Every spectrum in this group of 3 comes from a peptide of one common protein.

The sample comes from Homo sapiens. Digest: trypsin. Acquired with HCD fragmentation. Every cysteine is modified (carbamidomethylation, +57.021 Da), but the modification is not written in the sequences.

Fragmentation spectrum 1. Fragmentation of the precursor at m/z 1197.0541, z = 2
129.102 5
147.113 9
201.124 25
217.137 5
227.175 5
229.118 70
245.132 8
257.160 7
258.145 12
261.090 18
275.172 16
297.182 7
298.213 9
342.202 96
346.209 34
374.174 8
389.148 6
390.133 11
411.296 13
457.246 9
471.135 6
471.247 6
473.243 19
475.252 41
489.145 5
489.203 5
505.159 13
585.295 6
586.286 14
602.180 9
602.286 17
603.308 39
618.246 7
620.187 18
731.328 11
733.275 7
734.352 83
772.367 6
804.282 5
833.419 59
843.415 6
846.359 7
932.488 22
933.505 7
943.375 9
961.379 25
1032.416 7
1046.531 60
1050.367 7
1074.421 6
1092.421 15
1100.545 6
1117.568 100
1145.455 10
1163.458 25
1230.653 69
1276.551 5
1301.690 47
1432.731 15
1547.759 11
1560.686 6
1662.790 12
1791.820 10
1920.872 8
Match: DLLMEEDDMALANVVMQEAQK
Assignment confidence: firm, 99%
Next best: none found
Assigned peaks:
| m/z | ion |
|---|---|
| 129.102 | y1-H2O |
| 147.113 | y1 |
| 201.124 | a2 |
| 217.137 | internal LM-CO |
| 227.175 | internal LL |
| 229.118 | b2 |
| 245.132 | internal LM |
| 257.160 | y2-H2O |
| 258.145 | y2-NH3 |
| 261.090 | internal ME |
| 275.172 | y2 |
| 342.202 | b3 |
| 346.209 | y3 |
| 374.174 | internal LME |
| 389.148 | internal MQE |
| 390.133 | internal MEE |
| 473.243 | b4 |
| 475.252 | y4 |
| 489.145 | internal EEDD |
| 505.159 | internal MEED |
| 585.295 | y5-H2O |
| 586.286 | y5-NH3 |
| 602.286 | b5 |
| 603.308 | y5 |
| 731.328 | b6 |
| 734.352 | y6 |
| 833.419 | y7 |
| 846.359 | b7 |
| 932.488 | y8 |
| 943.375 | b8-H2O |
| 961.379 | b8 |
| 1046.531 | y9 |
| 1074.421 | b9-H2O |
| 1092.421 | b9 |
| 1100.545 | y10-NH3 |
| 1117.568 | y10 |
| 1145.455 | b10-H2O |
| 1163.458 | b10 |
| 1230.653 | y11 |
| 1276.551 | b11 |
| 1301.690 | y12 |
| 1432.731 | y13 |
| 1547.759 | y14 |
| 1560.686 | b14 |
| 1662.790 | y15 |
| 1791.820 | y16 |
| 1920.872 | y17 |

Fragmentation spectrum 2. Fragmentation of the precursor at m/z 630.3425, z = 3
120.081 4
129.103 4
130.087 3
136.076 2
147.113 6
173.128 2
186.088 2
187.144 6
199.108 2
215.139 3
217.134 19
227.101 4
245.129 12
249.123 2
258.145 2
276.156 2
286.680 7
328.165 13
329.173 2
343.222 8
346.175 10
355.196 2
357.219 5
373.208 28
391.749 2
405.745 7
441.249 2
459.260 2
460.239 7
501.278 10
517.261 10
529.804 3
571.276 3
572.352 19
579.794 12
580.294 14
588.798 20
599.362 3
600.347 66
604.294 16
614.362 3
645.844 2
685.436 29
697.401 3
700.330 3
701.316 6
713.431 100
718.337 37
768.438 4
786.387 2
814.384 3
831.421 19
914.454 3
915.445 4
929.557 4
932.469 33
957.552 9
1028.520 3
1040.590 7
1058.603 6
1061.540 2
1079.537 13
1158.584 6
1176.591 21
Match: SRSLGVLPFTLNSGSPEK
Assignment confidence: firm, 99%
Next best: none found
Assigned peaks:
| m/z | ion |
|---|---|
| 120.081 | F immonium |
| 129.103 | y1-H2O |
| 130.087 | y1-NH3 |
| 147.113 | y1 |
| 187.144 | internal TL-CO |
| 199.108 | internal PE-CO |
| 215.139 | internal TL |
| 217.134 | internal PF-CO |
| 227.101 | internal PE |
| 245.129 | internal PF |
| 249.123 | internal FT |
| 258.145 | y2-H2O |
| 276.156 | y2 |
| 328.165 | internal PFT-H2O |
| 346.175 | internal PFT |
| 355.196 | y3-H2O |
| 357.219 | b7++ |
| 373.208 | y3 |
| 405.745 | b8++ |
| 459.260 | internal LPFT |
| 460.239 | y4 |
| 501.278 | b5 |
| 517.261 | y5 |
| 529.804 | b10++ |
| 572.352 | a6 |
| 579.794 | y11-H2O++ |
| 580.294 | y11-H2O++ iso1 |
| 588.798 | y11++ |
| 600.347 | b6 |
| 604.294 | y6 |
| 685.436 | a7 |
| 700.330 | y7-H2O |
| 701.316 | y7-NH3 |
| 713.431 | b7 |
| 718.337 | y7 |
| 831.421 | y8 |
| 914.454 | y9-H2O |
| 915.445 | y9-NH3 |
| 929.557 | a9 |
| 932.469 | y9 |
| 957.552 | b9 |
| 1040.590 | b10-H2O |
| 1058.603 | b10 |
| 1079.537 | y10 |
| 1158.584 | y11-H2O |
| 1176.591 | y11 |

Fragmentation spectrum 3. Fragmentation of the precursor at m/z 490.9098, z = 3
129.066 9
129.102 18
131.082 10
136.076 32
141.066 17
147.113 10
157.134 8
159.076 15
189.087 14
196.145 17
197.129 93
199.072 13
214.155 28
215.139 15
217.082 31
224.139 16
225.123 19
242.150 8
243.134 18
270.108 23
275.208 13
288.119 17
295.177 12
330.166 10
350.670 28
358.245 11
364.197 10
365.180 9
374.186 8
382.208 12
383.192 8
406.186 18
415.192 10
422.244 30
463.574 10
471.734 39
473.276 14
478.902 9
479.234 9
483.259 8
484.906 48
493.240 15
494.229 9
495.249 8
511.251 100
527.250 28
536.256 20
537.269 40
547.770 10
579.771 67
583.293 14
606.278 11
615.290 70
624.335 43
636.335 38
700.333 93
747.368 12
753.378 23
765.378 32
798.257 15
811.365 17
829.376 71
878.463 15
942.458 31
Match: QLASELEYDM(+15.99)KK
Assignment confidence: firm, 99%
Next best: none found
Assigned peaks:
| m/z | ion |
|---|---|
| 129.102 | y1-H2O |
| 131.082 | internal AS-CO |
| 136.076 | Y immonium |
| 141.066 | internal AS-H2O |
| 147.113 | y1 |
| 159.076 | internal AS |
| 189.087 | internal SE-CO |
| 199.072 | internal SE-H2O |
| 214.155 | a2 |
| 215.139 | internal EL-CO |
| 217.082 | internal SE |
| 224.139 | b2-H2O |
| 225.123 | b2-NH3 |
| 242.150 | b2 |
| 243.134 | internal EL |
| 270.108 | internal ASE-H2O |
| 275.208 | y2 |
| 288.119 | internal ASE |
| 295.177 | b3-H2O |
| 330.166 | internal SEL |
| 350.670 | y5++ |
| 358.245 | y3-CH4SO |
| 382.208 | b4-H2O |
| 383.192 | b4-NH3 |
| 406.186 | y6-H2O++ |
| 415.192 | y6++ |
| 422.244 | y3 |
| 471.734 | y7++ |
| 484.906 | parent-H2O+++ |
| 511.251 | b5-H2O |
| 527.250 | y8-H2O++ |
| 536.256 | y8++ |
| 537.269 | y4 |
| 547.770 | y9-CH4SO++ |
| 579.771 | y9++ |
| 583.293 | y10-CH4SO++ |
| 615.290 | y10++ |
| 624.335 | b6-H2O |
| 636.335 | y5-CH4SO |
| 700.333 | y5 |
| 753.378 | b7-H2O |
| 765.378 | y6-CH4SO |
| 811.365 | y6-H2O |
| 829.376 | y6 |
| 878.463 | y7-CH4SO |
| 942.458 | y7 |

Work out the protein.
Condensin-2 complex subunit D3 (NCAPD3, P42695).

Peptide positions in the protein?
DLLMEEDDMALANVVMQEAQK (1166-1186), QLASELEYDMKK (1247-1258), SRSLGVLPFTLNSGSPEK (1370-1387).

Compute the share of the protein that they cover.
3% of the sequence (51 out of 1498 residues).